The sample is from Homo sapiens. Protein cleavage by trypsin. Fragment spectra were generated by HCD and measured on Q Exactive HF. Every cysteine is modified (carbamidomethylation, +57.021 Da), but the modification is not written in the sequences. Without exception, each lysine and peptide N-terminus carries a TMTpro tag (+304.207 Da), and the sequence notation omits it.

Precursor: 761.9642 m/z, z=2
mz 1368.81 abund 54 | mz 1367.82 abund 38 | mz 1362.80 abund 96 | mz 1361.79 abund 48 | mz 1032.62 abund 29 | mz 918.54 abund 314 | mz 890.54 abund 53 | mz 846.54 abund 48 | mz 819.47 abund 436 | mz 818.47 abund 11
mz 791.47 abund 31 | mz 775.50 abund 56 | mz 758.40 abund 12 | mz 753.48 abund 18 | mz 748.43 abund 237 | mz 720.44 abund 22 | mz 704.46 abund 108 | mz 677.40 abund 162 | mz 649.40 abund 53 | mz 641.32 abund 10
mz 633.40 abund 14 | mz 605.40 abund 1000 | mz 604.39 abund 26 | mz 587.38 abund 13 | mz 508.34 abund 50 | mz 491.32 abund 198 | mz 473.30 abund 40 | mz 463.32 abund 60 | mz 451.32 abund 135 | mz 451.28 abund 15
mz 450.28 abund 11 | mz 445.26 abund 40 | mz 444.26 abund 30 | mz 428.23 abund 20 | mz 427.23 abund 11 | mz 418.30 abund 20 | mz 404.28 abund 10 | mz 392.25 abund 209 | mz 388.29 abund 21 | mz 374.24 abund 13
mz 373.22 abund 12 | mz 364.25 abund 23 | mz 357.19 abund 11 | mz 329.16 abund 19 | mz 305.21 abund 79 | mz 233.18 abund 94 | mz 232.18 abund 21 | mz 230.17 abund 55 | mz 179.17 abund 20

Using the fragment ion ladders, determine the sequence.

The precursor ion at m/z 761.9642 carries charge 2+, so its neutral mass is 1521.914 Da.

y-ion ladder, read starting at the C-terminus, from H2O plus a proton (19.018):
y1 451.32: +432.30 = K(+304.21)
y2 508.34: +57.02 = G
y3 605.40: +97.06 = P
y4 704.46: +99.06 = V
y5 775.50: +71.04 = A
y6 846.54: +71.04 = A
y7 1032.62: +186.08 = W
Between the last y ion and the whole peptide (MH+): 490.30 = a gap, perhaps W, or S + V, after taking off the terminal +304.21

b series, read from the N-terminus, starting from a proton (1.007):
b1 392.25: +391.24 = S with the terminal +304.21
b2 491.32: +99.07 = V
b3 677.40: +186.08 = W
b4 748.43: +71.03 = A
b5 819.47: +71.04 = A
b6 918.54: +99.07 = V
What remains between the final b ion and the whole peptide (MH+, less water)? 586.37 = an unresolved gap

The spectrum is assigned to SVWAAVPGK, calculated mass 1521.916 Da.

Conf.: 99%
Ions assigned: 305.21 is intact tag, 329.16 is internal WAA, 357.19 is internal VWA, 364.25 is a1, 392.25 is b1, 428.23 is internal VWAA, 451.32 is y1, 463.32 is a2, 473.30 is b2-H2O, 491.32 is b2, 508.34 is y2, 587.38 is y3-H2O, 605.40 is y3, 649.40 is a3, 677.40 is b3, 704.46 is y4, 720.44 is a4, 748.43 is b4, 775.50 is y5, 791.47 is a5, 819.47 is b5, 846.54 is y6, 890.54 is a6, 918.54 is b6, 1032.62 is y7